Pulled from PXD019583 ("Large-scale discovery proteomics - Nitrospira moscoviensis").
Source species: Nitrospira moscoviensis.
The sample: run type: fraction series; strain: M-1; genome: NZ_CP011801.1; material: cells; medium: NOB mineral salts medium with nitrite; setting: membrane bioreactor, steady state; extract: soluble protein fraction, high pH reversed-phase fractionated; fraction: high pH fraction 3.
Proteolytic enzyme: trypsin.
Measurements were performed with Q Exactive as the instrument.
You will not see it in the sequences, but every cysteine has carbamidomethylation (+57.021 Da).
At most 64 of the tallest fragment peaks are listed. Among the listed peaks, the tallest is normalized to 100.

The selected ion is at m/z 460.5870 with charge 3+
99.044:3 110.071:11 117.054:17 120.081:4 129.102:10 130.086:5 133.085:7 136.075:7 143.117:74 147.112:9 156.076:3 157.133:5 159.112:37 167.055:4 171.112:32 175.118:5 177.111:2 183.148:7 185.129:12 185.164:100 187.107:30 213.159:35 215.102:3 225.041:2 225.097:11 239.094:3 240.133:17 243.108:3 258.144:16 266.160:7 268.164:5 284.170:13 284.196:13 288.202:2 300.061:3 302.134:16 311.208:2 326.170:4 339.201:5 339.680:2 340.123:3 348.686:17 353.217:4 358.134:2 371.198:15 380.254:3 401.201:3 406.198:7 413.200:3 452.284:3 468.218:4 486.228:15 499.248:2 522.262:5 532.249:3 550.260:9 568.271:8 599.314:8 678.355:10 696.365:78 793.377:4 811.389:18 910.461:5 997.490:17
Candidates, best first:
#1 VIAVSVDPLDSHK (prob. 0.99)
Mods: none; Precursor error: -4.7 ppm; Bond coverage: 11 of 12; Precursor neutral mass: 1378.739 Da
Assigned peaks: 110.071 is H immonium | 129.102 is y1-H2O | 130.086 is y1-NH3 | 143.117 is AV-CO internal | 147.112 is y1 | 157.133 is IA-CO internal | 159.112 is VS-CO internal | 171.112 is AV internal | 185.129 is IA internal | 185.164 is a2 | 187.107 is VS internal | 213.159 is b2 | 215.102 is VD internal | 225.097 is SH internal | 240.133 is AVS-H2O internal | 258.144 is AVS internal | 266.160 is y2-H2O | 284.170 is y2 | 284.196 is b3 | 302.134 is SVD internal | 326.170 is DPL internal | 339.680 is y6-H2O(2+) | 340.123 is DSH internal | 348.686 is y6(2+) | 371.198 is y3 | 401.201 is VSVD internal | 406.198 is y7(2+) | 413.200 is PLDS internal | 452.284 is b5-H2O | 468.218 is y4-H2O | 486.228 is y4 | 499.248 is y9(2+) | 550.260 is PLDSH internal | 599.314 is y5 | 678.355 is y6-H2O | 696.365 is y6 | 793.377 is y7-H2O | 811.389 is y7 | 910.461 is y8 | 997.490 is y9